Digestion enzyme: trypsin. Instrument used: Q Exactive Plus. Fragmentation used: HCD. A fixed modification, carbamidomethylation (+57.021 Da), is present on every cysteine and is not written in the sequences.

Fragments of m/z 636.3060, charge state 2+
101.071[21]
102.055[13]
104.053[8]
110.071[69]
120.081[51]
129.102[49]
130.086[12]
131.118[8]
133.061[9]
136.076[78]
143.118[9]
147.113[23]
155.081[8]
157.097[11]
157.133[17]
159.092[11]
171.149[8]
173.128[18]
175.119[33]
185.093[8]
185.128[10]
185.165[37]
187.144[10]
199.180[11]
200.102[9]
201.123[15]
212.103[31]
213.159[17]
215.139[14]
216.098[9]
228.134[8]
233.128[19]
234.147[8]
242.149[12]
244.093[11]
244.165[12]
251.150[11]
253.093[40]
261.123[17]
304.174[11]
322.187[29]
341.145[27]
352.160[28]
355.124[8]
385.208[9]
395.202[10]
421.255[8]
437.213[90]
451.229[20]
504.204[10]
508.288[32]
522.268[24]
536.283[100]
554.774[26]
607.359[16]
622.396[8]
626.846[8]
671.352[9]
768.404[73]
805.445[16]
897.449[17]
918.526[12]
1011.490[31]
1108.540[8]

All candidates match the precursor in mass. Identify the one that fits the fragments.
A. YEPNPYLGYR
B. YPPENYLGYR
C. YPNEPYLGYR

Pick C, YPNEPYLGYR. b and y ions matched: 8 for A, 8 for B and 11 for C.

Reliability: 99%
Identified fragments:
y1 +R: 175.119
y3 +GY: 395.202
y4 +L: 508.288
y5 +Y: 671.352
y6 +P: 768.404
y7 +E: 897.449
y8 +N: 1011.490
y9 +P: 1108.540
y9^2: 554.774
b2 +YP: 261.123
b4 +NE: 504.204
a2: 233.128
int PNE: 341.145
Imm-E: 102.055
Imm-Y: 136.076